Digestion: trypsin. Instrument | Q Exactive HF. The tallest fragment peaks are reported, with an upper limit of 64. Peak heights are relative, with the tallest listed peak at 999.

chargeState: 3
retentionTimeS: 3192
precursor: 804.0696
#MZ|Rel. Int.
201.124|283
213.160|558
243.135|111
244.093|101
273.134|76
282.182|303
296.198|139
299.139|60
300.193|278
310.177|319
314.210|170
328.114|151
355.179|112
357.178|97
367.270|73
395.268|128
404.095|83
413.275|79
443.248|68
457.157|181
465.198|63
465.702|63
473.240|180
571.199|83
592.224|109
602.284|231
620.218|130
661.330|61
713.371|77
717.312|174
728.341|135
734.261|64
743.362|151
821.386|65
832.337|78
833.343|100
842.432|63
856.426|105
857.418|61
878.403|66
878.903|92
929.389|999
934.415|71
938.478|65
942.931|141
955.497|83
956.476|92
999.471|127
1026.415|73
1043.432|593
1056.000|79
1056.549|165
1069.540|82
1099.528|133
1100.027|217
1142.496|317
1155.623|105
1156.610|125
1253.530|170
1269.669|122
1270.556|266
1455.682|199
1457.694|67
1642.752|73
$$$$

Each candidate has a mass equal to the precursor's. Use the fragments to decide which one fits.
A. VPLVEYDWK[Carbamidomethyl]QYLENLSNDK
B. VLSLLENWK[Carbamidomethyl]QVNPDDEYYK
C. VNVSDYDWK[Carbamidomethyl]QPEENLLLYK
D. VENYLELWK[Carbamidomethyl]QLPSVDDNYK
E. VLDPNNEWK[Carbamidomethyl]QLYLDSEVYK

(B)
Matched b and y ions per candidate: 0 for A, 21 for B, 1 for C, 1 for D and 3 for E.

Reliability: 90%
What each peak is:
mz,ion
201.124,int LS
213.160,b(2)
243.135,int LE
244.093,int EN
282.182,b(3)-H2O
296.198,int LSL-H2O
300.193,b(3)
310.177,y(2)
314.210,int LSL
328.114,int PDD
357.178,int LEN
395.268,b(4)-H2O
413.275,b(4)
443.248,int SLLE
457.157,int PDDE
465.198,y(7) 2+
465.702,y(7) 2+ 13C
473.240,y(3)
602.284,y(4)
620.218,int PDDEY
717.312,y(5)
728.341,y(11) 2+
821.386,y(12) 2+
832.337,y(6)
878.403,y(13) 2+
878.903,y(13) 2+ 13C
929.389,y(7)
934.415,y(14)-NH3 2+
942.931,y(14) 2+
999.471,y(15) 2+
1026.415,y(8)-NH3
1043.432,y(8)
1056.000,y(16) 2+
1099.528,y(17) 2+
1100.027,y(17) 2+ 13C
1142.496,y(9)
1253.530,y(10)-NH3
1270.556,y(10)
1455.682,y(11)